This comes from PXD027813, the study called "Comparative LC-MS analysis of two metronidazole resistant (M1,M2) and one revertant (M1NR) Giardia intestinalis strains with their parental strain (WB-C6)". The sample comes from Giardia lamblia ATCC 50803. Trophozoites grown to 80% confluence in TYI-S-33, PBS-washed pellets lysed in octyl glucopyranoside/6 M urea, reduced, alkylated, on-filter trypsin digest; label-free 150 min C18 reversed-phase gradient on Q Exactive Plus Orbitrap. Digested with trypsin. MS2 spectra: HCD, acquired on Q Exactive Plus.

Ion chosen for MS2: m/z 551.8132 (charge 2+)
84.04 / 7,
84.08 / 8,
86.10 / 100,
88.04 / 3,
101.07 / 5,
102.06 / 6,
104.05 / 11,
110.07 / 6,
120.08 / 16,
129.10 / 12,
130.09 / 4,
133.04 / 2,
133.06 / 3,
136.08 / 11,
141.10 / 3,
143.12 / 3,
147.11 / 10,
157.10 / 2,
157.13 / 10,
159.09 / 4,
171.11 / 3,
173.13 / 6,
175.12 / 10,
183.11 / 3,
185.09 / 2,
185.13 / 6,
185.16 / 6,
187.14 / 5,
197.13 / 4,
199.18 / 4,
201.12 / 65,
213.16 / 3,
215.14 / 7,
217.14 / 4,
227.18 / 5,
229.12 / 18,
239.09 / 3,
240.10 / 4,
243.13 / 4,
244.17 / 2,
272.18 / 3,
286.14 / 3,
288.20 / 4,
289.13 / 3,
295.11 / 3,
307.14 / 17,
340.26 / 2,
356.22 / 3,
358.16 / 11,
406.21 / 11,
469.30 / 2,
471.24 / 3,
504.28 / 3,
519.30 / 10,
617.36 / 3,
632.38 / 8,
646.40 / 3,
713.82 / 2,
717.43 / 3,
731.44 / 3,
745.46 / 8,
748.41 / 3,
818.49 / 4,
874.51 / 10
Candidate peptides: {"DIELILVC[Carbamidomethyl]K": 0.99}
Modified residues: carbamidomethylation on C8; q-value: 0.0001; Source protein: CHY zinc finger domain-containing protein (GL50803_004928, A8BAC8); Protein positions: 38-46; Species: Giardia intestinalis; Measured neutral mass: 1101.612 Da; Order taken from the database: D1-I2
Fragment ions:
m/z 84.04: immonium E-H2O
m/z 84.08: immonium K-NH3
m/z 86.10: immonium L/I
m/z 88.04: a1+
m/z 102.06: immonium E
m/z 129.10: y1-H2O+
m/z 130.09: y1-NH3+
m/z 133.04: immonium C(cam)
m/z 147.11: y1+
m/z 185.16: LV-CO internal
m/z 199.18: LI-CO internal
m/z 201.12: a2+
m/z 213.16: LV internal
m/z 215.14: IE-CO internal
m/z 227.18: LI internal
m/z 229.12: b2+
m/z 243.13: IE internal
m/z 289.13: y2-H2O+
m/z 307.14: y2+
m/z 340.26: LIL internal
m/z 356.22: IEL internal
m/z 358.16: b3+
m/z 406.21: y3+
m/z 469.30: IELI internal
m/z 471.24: b4+
m/z 519.30: y4+
m/z 632.38: y5+
m/z 745.46: y6+
m/z 874.51: y7+